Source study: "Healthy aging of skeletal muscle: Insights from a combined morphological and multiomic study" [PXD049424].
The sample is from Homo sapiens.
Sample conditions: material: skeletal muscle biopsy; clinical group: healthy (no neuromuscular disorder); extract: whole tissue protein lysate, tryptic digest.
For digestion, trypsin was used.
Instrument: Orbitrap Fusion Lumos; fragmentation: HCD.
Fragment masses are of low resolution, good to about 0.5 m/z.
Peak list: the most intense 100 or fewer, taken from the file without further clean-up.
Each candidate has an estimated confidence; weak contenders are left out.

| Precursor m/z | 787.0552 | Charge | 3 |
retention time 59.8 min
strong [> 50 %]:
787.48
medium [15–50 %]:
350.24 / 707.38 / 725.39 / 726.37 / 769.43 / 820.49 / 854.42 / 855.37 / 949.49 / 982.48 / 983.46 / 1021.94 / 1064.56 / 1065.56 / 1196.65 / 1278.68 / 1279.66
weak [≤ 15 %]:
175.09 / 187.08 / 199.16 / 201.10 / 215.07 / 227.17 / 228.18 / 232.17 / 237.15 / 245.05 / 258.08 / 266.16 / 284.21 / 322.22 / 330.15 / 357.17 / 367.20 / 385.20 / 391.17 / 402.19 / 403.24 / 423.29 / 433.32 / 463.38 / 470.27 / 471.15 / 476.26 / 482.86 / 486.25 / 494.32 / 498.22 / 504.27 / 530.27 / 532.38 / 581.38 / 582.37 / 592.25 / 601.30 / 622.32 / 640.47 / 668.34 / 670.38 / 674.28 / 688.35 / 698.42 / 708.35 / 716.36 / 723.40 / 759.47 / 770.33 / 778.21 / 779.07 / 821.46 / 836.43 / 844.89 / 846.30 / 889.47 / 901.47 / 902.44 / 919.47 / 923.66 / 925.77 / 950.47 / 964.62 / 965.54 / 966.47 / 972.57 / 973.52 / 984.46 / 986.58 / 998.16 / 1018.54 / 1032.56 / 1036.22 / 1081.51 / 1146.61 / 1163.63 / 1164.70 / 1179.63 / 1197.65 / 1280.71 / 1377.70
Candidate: VHIIEDLEDVDVQEGSSATFR (confidence 99%)
PTMs: none
Calculated monoisotopic mass: 2358.1339 Da
Mass error: +4.2 ppm
Bond coverage: 18 of 20
Protein: Obscurin (OBSCN, Q5VST9)
Protein positions: 3005-3025
Observed mass: 2358.144 Da
Stretches of unproven order: V1-H2, E5-D6
Peak labels:
* 175.09 = y(1)
* 232.17 = b(4)^2+
* 237.15 = b(2)
* 322.22 = y(2)
* 350.24 = b(3)
* 423.29 = y(3)
* 463.38 = b(4)
* 476.26 = y(4)-H2O
* 494.32 = y(4)
* 581.38 = y(5)
* 668.34 = y(6)
* 707.38 = b(6)
* 725.39 = y(7)
* 726.37 = y(7) isotope
* 820.49 = b(7)
* 821.46 = b(7) isotope
* 836.43 = y(8)-H2O
* 854.42 = y(8)
* 855.37 = y(8) isotope
* 949.49 = b(8)
* 950.47 = b(8) isotope
* 982.48 = y(9)
* 983.46 = y(9) isotope
* 1064.56 = b(9)
* 1065.56 = b(9) isotope
* 1081.51 = y(10)
* 1163.63 = b(10)
* 1164.70 = b(10) isotope
* 1196.65 = y(11)
* 1197.65 = y(11) isotope
* 1278.68 = b(11)
* 1279.66 = b(11) isotope
* 1377.70 = b(12)